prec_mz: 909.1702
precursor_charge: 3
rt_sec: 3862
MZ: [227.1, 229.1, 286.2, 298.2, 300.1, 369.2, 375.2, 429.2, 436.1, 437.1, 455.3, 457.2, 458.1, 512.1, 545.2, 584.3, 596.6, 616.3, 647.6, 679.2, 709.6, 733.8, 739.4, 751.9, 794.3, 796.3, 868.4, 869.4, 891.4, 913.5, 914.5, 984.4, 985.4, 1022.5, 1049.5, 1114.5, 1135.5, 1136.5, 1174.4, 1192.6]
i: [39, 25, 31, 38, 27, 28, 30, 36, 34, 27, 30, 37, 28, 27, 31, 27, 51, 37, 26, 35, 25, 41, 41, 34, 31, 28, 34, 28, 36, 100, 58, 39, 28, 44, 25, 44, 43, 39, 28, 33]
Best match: IREALGVELSIGNLFEAPTVAGLAER
How sure: 0.90
Lower-ranked matches: none found
Modifications: none; Elemental formula: C121H201N33O38; Monoisotopic mass: 2724.4810 Da; Precursor mass error: +2.8 ppm; Intensity explained: 33%; Residues the ladder does not order: I1-V7, L9-L14, F15-E16, P18-V20, G22-L23, A24-R26
Fragment assignments: 375.2 y3, 457.2 y9^2+, 545.2 y5, 616.3 y6, 733.8 b14^2+, 739.4 b7, 868.4 b8, 913.5 y9, 914.5 y9 isotope, 984.4 y10, 985.4 y10 isotope

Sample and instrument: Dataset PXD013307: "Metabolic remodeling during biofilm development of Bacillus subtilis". Species of origin: Bacillus subtilis subsp. subtilis NCIB 3610 = ATCC 6051 = DSM 10. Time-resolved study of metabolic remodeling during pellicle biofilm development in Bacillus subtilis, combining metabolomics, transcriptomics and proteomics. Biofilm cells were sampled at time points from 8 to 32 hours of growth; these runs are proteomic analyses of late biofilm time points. Protease used: trypsin. Peptide fragmentation: HCD. MS2 resolution: low (0.5 m/z tolerance).